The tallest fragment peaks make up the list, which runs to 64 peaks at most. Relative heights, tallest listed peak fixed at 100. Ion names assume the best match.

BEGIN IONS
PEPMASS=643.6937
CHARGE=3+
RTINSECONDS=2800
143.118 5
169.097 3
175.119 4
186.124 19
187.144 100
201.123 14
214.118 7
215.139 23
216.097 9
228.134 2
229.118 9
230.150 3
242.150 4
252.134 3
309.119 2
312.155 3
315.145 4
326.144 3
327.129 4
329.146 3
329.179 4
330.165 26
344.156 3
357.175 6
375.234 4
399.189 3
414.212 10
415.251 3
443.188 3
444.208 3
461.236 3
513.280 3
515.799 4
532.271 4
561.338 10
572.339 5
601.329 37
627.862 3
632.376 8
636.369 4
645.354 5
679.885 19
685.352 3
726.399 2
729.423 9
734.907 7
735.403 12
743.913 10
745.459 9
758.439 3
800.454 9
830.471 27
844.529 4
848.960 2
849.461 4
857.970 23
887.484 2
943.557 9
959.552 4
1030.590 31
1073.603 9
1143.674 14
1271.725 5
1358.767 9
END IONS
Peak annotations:
187.144: a_2
330.165: b_3
857.970: y_14^2
215.139: b_2
679.885: y_11^2
1358.767: y_11
800.454: y_13^2
357.175: int DQI
849.461: y_14-NH3^2
175.119: y_1
312.155: b_3-H2O
848.960: y_14-H2O^2
Candidates, best first:
* ITDQILQLLKEDSEKR, 90%
Theoretical neutral mass: 1928.0579 Da | Explained intensity: 38% | Cleavages seen: 4 of 15 | From protein: Exosome complex component RRP45 (RRP45, Q05636) | Location: 275-290 | Protein's organism: Saccharomyces cerevisiae | Measured neutral mass: 1928.059 Da | Residues whose order the peaks leave open: I1-T2, Q4-I5, L6-K15

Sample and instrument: This sample is of Saccharomyces cerevisiae origin. The sample: strain: BY4741; material: cells; genotype: ARD1-protein A tagged; treatment: bait Ard1p (NatA); extract: IgG affinity purification of translating ribosomes (sel-TRAP). Protease used: trypsin. Note that the data were acquired on Q Exactive with HCD fragmentation.